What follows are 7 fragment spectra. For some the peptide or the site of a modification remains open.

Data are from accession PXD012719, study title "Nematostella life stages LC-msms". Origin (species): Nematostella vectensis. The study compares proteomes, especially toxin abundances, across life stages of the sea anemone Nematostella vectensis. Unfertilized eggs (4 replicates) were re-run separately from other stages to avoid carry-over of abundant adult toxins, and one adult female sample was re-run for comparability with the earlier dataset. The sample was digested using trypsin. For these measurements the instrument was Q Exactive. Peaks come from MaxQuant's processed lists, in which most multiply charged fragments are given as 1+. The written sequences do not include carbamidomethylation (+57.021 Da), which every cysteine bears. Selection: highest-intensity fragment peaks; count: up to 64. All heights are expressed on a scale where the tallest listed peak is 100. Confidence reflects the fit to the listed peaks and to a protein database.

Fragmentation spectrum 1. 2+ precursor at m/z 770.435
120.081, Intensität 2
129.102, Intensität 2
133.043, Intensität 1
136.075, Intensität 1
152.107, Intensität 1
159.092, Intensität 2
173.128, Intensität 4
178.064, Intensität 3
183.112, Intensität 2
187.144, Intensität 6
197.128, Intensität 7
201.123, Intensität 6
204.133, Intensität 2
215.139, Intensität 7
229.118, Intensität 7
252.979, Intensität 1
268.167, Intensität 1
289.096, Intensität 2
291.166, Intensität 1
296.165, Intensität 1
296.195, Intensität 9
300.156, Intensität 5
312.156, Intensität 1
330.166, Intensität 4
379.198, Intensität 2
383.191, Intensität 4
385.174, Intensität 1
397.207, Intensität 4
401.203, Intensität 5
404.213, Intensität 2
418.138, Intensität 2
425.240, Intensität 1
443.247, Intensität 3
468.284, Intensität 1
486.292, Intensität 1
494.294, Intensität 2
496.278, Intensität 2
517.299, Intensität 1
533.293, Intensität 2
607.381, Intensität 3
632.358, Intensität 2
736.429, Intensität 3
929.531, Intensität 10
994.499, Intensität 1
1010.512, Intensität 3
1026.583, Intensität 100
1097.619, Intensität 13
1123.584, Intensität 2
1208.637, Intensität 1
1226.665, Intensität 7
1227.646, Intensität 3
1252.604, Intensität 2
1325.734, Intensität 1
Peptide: LTVEAPPTVVLEGSK - 99%
Intensity explained: 83% | Residues whose order the peaks leave open: L1-T2, P7-V9, L11-E12, G13-K15
Fragment assignments: y1-H2O at 129.102 | internal-TV-CO at 173.128 | internal-TV-H2O at 183.112 | a2 at 187.144 | b2-H2O at 197.128 | internal-TV at 201.123 | b2 at 215.139 | internal-VE at 229.118 | y3 at 291.166 | b3-H2O at 296.195 | internal-VEA at 300.156 | internal-TVE-H2O at 312.156 | internal-TVE at 330.166 | internal-VEAP at 397.207 | internal-TVEA at 401.203 | b4-H2O at 425.240 | b4 at 443.247 | internal-PPTVV at 494.294 | b5-H2O at 496.278 | y5 at 533.293 | internal-PPTVVL at 607.381 | y6 at 632.358 | y9 at 929.531 | y10 at 1026.583 | y11 at 1097.619 | y12 at 1226.665 | y13 at 1325.734

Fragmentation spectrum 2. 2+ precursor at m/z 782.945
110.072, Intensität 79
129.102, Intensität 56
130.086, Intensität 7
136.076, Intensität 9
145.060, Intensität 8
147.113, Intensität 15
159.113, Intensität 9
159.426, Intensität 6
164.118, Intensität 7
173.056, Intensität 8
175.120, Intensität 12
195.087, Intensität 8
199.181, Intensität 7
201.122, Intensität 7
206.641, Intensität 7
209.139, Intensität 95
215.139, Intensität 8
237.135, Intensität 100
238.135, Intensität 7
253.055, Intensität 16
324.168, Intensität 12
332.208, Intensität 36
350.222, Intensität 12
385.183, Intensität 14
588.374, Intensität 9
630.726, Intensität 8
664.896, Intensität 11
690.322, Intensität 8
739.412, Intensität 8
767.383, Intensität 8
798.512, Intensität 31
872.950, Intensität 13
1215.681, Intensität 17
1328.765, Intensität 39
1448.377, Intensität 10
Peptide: HVICEKPITLNLK - 90%
Intensity explained: 74% | Residues whose order the peaks leave open: H1-V2, C4-K6, P7-I8, T9-L12
Fragment assignments: imm. H at 110.072 | y1-H2O at 129.102 | y1-NH3 at 130.086 | y1 at 147.113 | a2 at 209.139 | internal-IT at 215.139 | b2 at 237.135 | b3-H2O at 332.208 | b3 at 350.222 | y5 at 588.374 | y11²⁺ at 664.896 | b6 at 767.383 | y7 at 798.512 | y10 at 1215.681 | y11 at 1328.765

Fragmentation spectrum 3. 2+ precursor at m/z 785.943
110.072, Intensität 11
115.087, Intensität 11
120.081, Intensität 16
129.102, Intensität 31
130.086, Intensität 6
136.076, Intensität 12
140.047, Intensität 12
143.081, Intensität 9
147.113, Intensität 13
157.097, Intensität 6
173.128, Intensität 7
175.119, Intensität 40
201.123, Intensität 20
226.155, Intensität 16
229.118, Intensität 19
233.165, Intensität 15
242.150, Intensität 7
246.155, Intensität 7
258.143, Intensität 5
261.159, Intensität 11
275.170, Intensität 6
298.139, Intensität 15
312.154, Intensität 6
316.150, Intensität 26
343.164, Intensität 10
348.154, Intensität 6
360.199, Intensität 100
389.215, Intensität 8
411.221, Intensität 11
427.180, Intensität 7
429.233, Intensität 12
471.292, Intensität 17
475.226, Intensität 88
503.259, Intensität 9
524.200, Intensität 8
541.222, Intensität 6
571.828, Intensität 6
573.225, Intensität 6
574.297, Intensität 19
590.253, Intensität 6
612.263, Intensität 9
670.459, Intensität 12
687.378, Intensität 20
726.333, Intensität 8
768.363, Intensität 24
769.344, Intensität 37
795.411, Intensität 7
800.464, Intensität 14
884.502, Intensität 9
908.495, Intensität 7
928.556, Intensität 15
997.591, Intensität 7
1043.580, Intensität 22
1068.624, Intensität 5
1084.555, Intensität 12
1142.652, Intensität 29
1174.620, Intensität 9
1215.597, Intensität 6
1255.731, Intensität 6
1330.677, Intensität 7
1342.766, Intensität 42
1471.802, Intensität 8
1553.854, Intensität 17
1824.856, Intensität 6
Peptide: VESIVDKLLANNQK - 99%
Intensity explained: 39% | Residues whose order the peaks leave open: none
Fragment assignments: y1-H2O at 129.102 | y1-NH3 at 130.086 | y1 at 147.113 | a2 at 201.123 | b2 at 229.118 | y2-NH3 at 258.143 | y2 at 275.170 | b3-H2O at 298.139 | b3 at 316.150 | y3 at 389.215 | b4-H2O at 411.221 | b4 at 429.233 | y4 at 503.259 | y10²⁺ at 571.828 | y5 at 574.297 | y6 at 687.378 | y7 at 800.464 | b8 at 884.502 | y8 at 928.556 | b9 at 997.591 | y9 at 1043.580 | b10 at 1068.624 | y10 at 1142.652 | y11 at 1255.731 | y12 at 1342.766 | y13 at 1471.802

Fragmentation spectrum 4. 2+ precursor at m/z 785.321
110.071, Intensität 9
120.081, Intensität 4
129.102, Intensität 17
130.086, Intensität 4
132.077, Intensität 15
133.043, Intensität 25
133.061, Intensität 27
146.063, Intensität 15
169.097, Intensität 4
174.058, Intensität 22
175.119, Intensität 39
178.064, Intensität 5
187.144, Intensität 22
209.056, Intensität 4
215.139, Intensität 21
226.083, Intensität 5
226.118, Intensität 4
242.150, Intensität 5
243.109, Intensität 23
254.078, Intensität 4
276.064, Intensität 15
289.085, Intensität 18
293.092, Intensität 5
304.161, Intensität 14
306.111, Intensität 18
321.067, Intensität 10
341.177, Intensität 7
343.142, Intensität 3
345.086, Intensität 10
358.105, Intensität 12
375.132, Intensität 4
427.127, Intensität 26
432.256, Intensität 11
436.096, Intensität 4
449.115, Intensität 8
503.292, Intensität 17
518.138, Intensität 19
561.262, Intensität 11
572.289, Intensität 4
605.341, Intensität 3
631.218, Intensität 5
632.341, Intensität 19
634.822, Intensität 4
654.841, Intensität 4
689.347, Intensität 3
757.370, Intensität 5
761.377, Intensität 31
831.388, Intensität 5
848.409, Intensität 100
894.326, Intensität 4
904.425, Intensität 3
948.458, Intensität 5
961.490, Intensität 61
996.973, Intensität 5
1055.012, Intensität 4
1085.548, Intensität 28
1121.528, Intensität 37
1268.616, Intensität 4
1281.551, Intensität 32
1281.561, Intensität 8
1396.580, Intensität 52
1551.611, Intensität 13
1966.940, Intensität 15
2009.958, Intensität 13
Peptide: (+42.01)-MDCCLSEEAKER - 99%
Intensity explained: 55% | Residues whose order the peaks leave open: none
Fragment assignments: imm. C(cam) at 133.043 | a1 at 146.063 | b1 at 174.058 | y1 at 175.119 | internal-DC at 276.064 | b2 at 289.085 | y2 at 304.161 | internal-CC at 321.067 | y3 at 432.256 | internal-DCC at 436.096 | b3 at 449.115 | y4 at 503.292 | y9²⁺ at 561.262 | y5 at 632.341 | y6 at 761.377 | y7-NH3 at 831.388 | y7 at 848.409 | y8 at 961.490 | y9 at 1121.528 | y10 at 1281.561 | y11 at 1396.580

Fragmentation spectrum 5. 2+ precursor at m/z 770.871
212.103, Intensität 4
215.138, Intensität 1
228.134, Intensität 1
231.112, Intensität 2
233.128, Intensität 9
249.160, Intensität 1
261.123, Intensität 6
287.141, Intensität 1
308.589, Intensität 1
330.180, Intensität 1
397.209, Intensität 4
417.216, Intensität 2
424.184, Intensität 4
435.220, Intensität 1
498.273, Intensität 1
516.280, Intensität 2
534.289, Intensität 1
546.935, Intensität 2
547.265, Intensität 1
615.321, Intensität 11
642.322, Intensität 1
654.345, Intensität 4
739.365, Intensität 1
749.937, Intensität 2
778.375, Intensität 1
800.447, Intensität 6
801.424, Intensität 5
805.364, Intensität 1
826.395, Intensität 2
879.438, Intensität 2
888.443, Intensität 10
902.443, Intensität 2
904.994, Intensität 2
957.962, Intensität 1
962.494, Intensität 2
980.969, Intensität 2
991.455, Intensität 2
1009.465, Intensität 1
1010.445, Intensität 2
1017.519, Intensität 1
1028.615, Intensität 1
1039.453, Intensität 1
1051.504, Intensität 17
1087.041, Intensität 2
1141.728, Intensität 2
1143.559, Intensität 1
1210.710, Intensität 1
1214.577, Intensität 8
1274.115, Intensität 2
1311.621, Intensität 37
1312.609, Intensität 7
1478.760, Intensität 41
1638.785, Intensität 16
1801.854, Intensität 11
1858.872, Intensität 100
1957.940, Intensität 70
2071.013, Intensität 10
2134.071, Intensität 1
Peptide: unknown

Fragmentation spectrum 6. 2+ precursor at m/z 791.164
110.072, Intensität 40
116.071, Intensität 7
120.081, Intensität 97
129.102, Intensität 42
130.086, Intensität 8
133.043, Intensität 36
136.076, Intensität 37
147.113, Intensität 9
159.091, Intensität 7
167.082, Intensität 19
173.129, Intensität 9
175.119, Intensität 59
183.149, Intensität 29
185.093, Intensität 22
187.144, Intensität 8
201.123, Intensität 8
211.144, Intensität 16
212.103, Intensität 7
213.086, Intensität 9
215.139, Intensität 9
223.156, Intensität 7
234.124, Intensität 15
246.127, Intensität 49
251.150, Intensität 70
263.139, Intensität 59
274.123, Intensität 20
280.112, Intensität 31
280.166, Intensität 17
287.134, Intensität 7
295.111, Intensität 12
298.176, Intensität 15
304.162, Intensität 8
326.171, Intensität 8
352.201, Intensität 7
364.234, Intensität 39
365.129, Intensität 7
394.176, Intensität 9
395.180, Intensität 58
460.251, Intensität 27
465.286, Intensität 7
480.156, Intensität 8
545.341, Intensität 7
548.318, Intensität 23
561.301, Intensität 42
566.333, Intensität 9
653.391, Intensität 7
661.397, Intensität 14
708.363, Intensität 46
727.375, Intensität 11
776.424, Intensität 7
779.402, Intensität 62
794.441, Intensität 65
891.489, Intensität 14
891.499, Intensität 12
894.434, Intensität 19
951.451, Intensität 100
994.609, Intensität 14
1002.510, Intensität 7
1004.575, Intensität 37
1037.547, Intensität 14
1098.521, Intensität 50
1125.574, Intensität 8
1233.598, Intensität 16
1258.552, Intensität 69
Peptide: unknown

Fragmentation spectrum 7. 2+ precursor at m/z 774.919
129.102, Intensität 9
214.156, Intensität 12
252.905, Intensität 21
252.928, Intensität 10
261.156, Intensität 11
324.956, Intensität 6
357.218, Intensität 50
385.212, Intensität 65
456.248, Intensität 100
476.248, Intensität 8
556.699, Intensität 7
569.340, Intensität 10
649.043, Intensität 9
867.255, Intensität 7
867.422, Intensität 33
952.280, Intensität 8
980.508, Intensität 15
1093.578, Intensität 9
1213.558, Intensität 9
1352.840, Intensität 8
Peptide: none found